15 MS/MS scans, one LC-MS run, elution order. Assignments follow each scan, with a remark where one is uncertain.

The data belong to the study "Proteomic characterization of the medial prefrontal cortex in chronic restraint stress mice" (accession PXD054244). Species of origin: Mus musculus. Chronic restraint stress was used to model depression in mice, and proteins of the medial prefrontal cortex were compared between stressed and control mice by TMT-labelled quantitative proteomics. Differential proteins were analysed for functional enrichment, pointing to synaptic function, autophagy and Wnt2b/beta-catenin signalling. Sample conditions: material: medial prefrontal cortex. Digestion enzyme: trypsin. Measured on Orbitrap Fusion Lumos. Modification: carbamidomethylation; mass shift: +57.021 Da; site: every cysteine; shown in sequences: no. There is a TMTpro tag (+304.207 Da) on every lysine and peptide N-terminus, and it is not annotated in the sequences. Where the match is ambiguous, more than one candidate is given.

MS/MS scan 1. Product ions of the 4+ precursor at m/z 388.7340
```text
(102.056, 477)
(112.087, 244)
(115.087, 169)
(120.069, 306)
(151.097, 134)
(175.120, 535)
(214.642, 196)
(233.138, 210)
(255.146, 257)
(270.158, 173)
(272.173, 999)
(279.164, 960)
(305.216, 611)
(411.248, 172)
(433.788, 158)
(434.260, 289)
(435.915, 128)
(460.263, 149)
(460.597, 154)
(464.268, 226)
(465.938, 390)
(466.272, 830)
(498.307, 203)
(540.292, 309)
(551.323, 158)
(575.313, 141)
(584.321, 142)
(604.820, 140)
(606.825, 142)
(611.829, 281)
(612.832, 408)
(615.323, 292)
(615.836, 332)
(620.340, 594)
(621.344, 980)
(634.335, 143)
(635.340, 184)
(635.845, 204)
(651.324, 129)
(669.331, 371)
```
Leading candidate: EKEERPR (99%)
Fragment matches:
- 272.173: y2
- 279.164: y4++
- 305.216: cleaved tag
- 175.120: y1
- 102.056: immonium E
- 669.331: y5-NH3
- 540.292: y4-NH3
- 434.260: b1
- 255.146: y2-NH3
- 112.087: immonium R-NH3
- 498.307: b3++
- 214.642: y3++
- 270.158: y4-H2O++
- 411.248: y3-NH3
- 551.323: y6-NH3++
- 433.788: b2++

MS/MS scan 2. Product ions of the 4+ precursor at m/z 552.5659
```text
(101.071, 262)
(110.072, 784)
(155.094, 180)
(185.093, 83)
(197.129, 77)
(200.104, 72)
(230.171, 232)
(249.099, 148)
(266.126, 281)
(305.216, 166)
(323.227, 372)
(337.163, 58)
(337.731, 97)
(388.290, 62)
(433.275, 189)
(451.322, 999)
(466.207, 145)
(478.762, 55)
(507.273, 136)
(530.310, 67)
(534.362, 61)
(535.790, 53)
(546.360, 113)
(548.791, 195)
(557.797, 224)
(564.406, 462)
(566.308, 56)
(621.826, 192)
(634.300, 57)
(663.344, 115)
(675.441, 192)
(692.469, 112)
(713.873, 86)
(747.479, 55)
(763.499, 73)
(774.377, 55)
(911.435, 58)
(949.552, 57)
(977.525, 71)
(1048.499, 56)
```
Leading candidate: HQAEVSGTQTTAQLK (99%)
Fragment matches:
- 451.322: y1
- 110.072: immonium H
- 564.406: y2
- 101.071: immonium Q
- 557.797: b8++
- 548.791: b8-H2O++
- 621.826: b9++
- 675.441: y3-NH3
- 305.216: cleaved tag
- 507.273: b7++
- 663.344: b10-H2O++
- 692.469: y3
- 713.873: b11-H2O++
- 763.499: y4
- 200.104: internal QA
- 478.762: b6++
Likely also present: QLVMNHMHHEDQQVR/4 at m/z 552.28, with y4 530.310, b2 546.360, y6 774.377, y7 911.435, y8 1048.499

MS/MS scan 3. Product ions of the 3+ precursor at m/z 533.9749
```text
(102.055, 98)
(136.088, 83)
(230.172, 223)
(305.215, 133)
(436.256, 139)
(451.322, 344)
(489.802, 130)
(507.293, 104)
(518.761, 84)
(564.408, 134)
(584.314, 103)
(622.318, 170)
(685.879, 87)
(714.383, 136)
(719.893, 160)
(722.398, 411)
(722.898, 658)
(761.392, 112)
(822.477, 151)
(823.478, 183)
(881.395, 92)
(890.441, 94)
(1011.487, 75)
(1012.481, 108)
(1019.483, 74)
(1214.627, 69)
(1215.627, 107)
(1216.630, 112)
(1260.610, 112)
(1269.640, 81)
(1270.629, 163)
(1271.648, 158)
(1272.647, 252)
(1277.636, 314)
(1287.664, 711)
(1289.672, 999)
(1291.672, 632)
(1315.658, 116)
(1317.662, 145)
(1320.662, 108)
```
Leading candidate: MADREEIK (99%)
Fragment matches:
- 451.322: y1
- 622.318: b3
- 436.256: b1
- 564.408: y2
- 305.215: cleaved tag
- 489.802: y5++
- 761.392: b4-NH3
- 507.293: b2
- 102.055: immonium E
- 890.441: b5-NH3
- 518.761: b6++
- 1019.483: b6-NH3

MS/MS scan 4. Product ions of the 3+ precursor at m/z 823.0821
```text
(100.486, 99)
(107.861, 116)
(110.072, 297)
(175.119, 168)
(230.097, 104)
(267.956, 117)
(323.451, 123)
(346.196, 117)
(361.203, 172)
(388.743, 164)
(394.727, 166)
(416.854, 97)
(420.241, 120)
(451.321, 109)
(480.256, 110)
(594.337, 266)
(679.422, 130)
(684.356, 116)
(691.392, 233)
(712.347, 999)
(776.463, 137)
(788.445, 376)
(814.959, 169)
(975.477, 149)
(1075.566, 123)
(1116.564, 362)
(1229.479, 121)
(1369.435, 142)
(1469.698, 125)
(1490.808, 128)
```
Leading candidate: DYEPPSLSSAPCAPPPPPQR (90%)
Fragment matches:
- 712.347: b3
- 788.445: y7
- 1116.564: y10
- 594.337: y5
- 691.392: y6
- 175.119: y1
- 394.727: y7++
- 975.477: b6-H2O
- 420.241: b1
- 346.196: y6++
- 684.356: a3
- 480.256: y4-NH3

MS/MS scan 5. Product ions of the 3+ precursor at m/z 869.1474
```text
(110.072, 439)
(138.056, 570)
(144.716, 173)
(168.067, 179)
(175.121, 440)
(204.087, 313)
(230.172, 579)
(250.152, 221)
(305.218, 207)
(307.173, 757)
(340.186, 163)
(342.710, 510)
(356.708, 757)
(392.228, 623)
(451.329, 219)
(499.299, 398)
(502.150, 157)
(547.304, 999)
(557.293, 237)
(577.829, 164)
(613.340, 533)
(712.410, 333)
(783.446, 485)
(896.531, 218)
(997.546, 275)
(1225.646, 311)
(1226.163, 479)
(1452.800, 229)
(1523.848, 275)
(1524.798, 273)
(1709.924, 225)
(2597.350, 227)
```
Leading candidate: GHNVALWAVSDKGDVLCR (90%)
Fragment matches:
- 547.304: y4
- 307.173: b3++
- 356.708: b4++
- 392.228: b5++
- 613.340: b3
- 783.446: b5
- 175.121: y1
- 110.072: immonium H
- 499.299: b2
- 712.410: b4
- 1452.800: y10
- 250.152: b2++
- 896.531: b6
- 305.218: cleaved tag

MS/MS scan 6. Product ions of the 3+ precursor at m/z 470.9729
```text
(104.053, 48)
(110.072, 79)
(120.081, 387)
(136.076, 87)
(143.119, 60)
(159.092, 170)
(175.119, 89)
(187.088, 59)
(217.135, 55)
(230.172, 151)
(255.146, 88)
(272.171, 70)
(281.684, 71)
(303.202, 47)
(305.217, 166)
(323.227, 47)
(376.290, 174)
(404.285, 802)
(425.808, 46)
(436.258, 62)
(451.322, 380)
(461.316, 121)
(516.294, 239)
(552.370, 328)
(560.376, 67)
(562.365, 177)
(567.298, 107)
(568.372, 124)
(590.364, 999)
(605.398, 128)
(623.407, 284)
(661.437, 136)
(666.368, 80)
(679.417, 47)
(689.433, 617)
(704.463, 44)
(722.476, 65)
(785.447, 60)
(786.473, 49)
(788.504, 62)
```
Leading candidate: VWVVATK (99%)
Fragment matches:
- 590.364: b2
- 404.285: b1
- 689.433: b3
- 451.322: y1
- 552.370: y2
- 623.407: y3
- 562.365: a2
- 376.290: a1
- 159.092: immonium W
- 305.217: cleaved tag
- 661.437: a3
- 605.398: y3-H2O
- 722.476: y4
- 788.504: b4
- 303.202: y3-H2O++
- 704.463: y4-H2O

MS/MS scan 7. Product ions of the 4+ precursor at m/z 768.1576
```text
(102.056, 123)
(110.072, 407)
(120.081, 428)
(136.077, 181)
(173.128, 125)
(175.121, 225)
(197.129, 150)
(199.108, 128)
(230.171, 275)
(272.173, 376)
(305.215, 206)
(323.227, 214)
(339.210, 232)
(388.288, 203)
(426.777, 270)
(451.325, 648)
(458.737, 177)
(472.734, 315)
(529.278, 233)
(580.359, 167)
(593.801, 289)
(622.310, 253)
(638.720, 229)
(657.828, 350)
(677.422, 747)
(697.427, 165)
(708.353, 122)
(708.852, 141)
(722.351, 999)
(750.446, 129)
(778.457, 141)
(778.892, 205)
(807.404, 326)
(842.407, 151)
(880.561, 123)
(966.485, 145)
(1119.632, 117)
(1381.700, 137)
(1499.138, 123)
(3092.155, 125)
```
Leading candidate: DLCGGHLEGAEIGSTEITFTPEK (90%)
Fragment matches:
- 722.351: b11++
- 677.422: y3
- 451.325: y1
- 120.081: immonium F
- 110.072: immonium H
- 657.828: b10++
- 807.404: b5
- 472.734: b6++
- 593.801: b8++
- 622.310: b9++
- 529.278: b7++
- 339.210: y3++
- 305.215: cleaved tag
- 778.892: b12++
- 580.359: y2
- 778.457: y4
- 199.108: internal TP
- 102.056: immonium E

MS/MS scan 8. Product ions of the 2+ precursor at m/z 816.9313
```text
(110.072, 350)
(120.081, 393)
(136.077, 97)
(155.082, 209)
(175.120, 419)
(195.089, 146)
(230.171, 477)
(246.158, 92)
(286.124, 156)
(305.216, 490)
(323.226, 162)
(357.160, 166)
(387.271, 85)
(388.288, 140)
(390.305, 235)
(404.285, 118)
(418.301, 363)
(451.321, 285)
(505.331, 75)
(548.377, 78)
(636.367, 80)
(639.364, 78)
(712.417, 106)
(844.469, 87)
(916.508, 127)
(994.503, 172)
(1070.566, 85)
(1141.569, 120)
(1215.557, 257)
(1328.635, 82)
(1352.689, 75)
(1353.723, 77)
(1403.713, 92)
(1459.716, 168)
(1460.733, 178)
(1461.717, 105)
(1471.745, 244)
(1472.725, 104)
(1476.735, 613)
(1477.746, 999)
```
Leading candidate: LGCSASNFVFAR (90%)
Fragment matches:
- 305.216: cleaved tag
- 175.120: y1
- 120.081: immonium F
- 418.301: b1
- 1215.557: y11
- 390.305: a1
- 994.503: b7
- 1141.569: b8
- 246.158: y2
- 639.364: y5

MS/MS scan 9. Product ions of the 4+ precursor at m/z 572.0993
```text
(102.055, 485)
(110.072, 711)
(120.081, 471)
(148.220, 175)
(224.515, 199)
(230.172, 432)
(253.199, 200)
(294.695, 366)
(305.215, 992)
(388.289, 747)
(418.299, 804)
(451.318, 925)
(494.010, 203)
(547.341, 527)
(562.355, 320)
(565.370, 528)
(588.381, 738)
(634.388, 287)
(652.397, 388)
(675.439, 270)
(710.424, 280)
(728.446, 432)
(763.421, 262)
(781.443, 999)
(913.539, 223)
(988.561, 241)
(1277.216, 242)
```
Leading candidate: LFSEIEKLEHK (99%)
Fragment matches:
- 781.443: b4
- 305.215: cleaved tag
- 451.318: y1
- 418.299: b1
- 588.381: y2
- 110.072: immonium H
- 565.370: b2
- 102.055: immonium E
- 120.081: immonium F
- 728.446: b7++
- 652.397: b3
- 294.695: y2++
- 562.355: internal EK
- 634.388: b3-H2O
- 675.439: internal IEK
- 763.421: b4-H2O

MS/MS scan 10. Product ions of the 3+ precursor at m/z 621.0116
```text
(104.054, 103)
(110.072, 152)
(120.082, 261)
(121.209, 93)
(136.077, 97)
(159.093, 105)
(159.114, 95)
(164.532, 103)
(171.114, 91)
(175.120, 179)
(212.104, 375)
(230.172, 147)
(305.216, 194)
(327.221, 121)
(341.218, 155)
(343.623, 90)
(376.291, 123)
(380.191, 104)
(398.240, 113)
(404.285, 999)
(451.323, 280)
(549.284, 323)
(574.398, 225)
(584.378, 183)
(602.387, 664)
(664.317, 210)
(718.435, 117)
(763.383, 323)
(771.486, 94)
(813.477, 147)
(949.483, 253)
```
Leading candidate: VPTPNVSVVDLTCR (99%)
Fragment matches:
- 404.285: b1
- 602.387: b3
- 212.104: internal PN
- 763.383: y6
- 549.284: y4
- 949.483: y8
- 664.317: y5
- 305.216: cleaved tag
- 584.378: b3-H2O
- 175.120: y1
- 813.477: b5
- 376.291: a1

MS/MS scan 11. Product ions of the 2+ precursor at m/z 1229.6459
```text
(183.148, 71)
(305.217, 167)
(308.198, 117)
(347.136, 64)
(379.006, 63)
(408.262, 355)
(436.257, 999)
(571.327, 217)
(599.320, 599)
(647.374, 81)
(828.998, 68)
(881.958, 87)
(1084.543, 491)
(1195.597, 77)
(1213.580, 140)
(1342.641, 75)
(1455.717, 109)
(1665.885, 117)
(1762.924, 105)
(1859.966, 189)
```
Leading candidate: MYPPPLIEEPTFNVSYTR (90%)
Fragment matches:
- 436.257: b1
- 599.320: b2
- 1084.543: y9
- 408.262: a1
- 571.327: a2
- 1859.966: y16
- 305.217: cleaved tag
- 1213.580: y10
- 308.198: internal PPL
- 1455.717: y12
- 1762.924: y15
- 881.958: y15++
- 1195.597: y10-H2O
- 1342.641: y11

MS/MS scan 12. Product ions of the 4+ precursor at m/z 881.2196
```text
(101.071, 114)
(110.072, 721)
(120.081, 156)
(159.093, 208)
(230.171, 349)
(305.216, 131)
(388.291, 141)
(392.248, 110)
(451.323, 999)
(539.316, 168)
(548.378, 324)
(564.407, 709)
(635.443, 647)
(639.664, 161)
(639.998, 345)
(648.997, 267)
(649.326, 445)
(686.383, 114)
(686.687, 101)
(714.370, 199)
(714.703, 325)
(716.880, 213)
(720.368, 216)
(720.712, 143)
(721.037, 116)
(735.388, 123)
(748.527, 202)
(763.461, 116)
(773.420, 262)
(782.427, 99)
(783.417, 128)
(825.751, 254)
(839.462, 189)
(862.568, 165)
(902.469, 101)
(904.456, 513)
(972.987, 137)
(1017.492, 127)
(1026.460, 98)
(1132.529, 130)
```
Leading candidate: SFFTDDDKQDHLTWEWNLAIK (99%)
Fragment matches:
- 451.323: y1
- 110.072: immonium H
- 564.407: y2
- 635.443: y3
- 904.456: b10++
- 649.326: b11+++ 13C
- 648.997: b11+++
- 720.368: b13+++
- 159.093: immonium W
- 748.527: y4
- 539.316: b2
- 862.568: y5
- 120.081: immonium F
- 972.987: b11++
- 305.216: cleaved tag
- 1132.529: b7
- 1017.492: b6
- 101.071: immonium Q
- 686.383: b3
- 392.248: b1
- 902.469: b5
- 686.687: b12+++

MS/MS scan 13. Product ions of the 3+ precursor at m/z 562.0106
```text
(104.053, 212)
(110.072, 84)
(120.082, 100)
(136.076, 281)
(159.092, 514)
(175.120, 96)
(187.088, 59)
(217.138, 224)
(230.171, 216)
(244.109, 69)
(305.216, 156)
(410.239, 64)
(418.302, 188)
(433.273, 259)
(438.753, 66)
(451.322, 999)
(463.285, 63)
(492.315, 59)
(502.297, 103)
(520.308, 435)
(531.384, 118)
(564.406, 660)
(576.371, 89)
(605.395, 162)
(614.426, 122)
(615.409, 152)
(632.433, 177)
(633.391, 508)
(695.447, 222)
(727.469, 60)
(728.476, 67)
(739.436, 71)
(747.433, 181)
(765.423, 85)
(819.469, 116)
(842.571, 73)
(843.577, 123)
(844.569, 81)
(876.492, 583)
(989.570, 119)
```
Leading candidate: QSLWGLMIK (99%)
Fragment matches:
- 451.322: y1
- 564.406: y2
- 876.492: b5
- 159.092: immonium W
- 633.391: b3
- 520.308: b2
- 433.273: b1
- 695.447: y3
- 104.053: immonium M
- 605.395: a3
- 305.216: cleaved tag
- 989.570: b6
- 819.469: b4
- 502.297: b2-H2O
- 244.109: internal WG
- 492.315: a2

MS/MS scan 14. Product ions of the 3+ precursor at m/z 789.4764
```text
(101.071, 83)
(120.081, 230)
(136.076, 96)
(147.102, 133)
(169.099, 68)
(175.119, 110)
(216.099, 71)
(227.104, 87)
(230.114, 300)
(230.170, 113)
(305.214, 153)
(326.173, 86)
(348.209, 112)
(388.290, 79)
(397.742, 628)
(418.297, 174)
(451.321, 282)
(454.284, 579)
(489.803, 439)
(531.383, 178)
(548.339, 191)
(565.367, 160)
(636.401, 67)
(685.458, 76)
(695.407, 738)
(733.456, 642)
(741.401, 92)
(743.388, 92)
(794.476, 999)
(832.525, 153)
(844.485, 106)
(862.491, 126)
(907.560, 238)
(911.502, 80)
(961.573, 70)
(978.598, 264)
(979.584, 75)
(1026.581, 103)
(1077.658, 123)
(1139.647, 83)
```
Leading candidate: TAAFVLAVLSQVEPANK (99%)
Fragment matches:
- 794.476: b5
- 695.407: b4
- 733.456: y4
- 451.321: y1
- 978.598: b7
- 907.560: b6
- 120.081: immonium F
- 548.339: b3
- 565.367: y2
- 305.214: cleaved tag
- 862.491: y5
- 1077.658: b8
- 844.485: y5-H2O
- 227.104: internal EP
- 326.173: internal VEP
- 101.071: immonium Q
- 216.099: internal SQ
- 961.573: y6
- 169.099: internal PA
- 636.401: y3

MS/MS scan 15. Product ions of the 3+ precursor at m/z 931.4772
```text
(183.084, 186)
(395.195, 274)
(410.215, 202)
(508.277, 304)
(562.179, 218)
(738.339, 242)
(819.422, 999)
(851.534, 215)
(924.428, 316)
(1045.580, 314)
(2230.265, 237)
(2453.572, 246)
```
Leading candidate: EAQGEILYSALFLEWFSEEAR (60%)
Fragment matches:
- 819.422: b5
- 924.428: y7
- 1045.580: b7
- 738.339: y6